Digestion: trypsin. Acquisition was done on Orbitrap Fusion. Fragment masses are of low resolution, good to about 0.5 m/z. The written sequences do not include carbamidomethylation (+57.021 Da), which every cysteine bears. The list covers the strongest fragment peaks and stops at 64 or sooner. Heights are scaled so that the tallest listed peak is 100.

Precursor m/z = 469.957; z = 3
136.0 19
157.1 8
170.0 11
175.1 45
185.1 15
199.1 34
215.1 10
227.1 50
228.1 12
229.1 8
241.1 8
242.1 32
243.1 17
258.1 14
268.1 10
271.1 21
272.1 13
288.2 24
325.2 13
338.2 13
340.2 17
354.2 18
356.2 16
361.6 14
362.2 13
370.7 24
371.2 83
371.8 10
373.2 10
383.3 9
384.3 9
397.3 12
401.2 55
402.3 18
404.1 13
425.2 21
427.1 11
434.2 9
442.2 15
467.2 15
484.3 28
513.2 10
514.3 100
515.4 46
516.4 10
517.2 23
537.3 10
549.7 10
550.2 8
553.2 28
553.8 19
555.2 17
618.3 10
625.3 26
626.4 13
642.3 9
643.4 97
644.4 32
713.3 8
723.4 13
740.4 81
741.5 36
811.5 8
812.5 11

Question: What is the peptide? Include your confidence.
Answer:
1) LQEILAPEIIIR	0.98

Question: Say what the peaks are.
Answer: 175.1 y1+, 288.2 y2+, 401.2 y3+, 514.3 y4+, 643.4 y5+, 740.4 y6+, 370.7 y6++, 811.5 y7+, 242.1 b2+, 371.2 b3+, 484.3 b4+, 157.1 y1-H2O+, 467.2 b4-NH3+, 383.3 y3-H2O+ or b7++, 402.3 y3+ isotope, 515.4 y4+ isotope, 644.4 y5+ isotope, 741.5 y6+ isotope